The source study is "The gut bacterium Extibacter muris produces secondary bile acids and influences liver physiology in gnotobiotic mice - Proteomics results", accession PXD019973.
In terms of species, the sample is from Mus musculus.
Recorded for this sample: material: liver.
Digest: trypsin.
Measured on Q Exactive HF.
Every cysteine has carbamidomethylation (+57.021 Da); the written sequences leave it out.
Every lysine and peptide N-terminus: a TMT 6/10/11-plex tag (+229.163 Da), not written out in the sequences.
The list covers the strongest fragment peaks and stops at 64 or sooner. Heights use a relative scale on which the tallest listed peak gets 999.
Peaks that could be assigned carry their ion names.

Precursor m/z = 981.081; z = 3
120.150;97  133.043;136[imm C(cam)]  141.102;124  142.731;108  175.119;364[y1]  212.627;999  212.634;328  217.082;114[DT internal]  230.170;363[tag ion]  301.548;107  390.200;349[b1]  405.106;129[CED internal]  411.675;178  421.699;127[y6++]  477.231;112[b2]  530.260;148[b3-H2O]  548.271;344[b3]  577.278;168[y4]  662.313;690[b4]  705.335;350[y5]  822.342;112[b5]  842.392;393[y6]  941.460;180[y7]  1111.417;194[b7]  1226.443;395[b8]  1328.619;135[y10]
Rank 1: CSANCCEDTQASMQQVHQCIER (prob. 99%)
Mods: only the fixed ones | Calculated mass: 2940.2244 Da | Matched intensity: 71% | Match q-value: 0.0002 | Protein: Protein FAM136A (Fam136a, Q9CR98) | Location: 35-56 | Species: Mus musculus | Neutral mass: 2940.221 Da | Stretches of unproven order: C6-E7, T9-S12, M13-Q15, C19-E21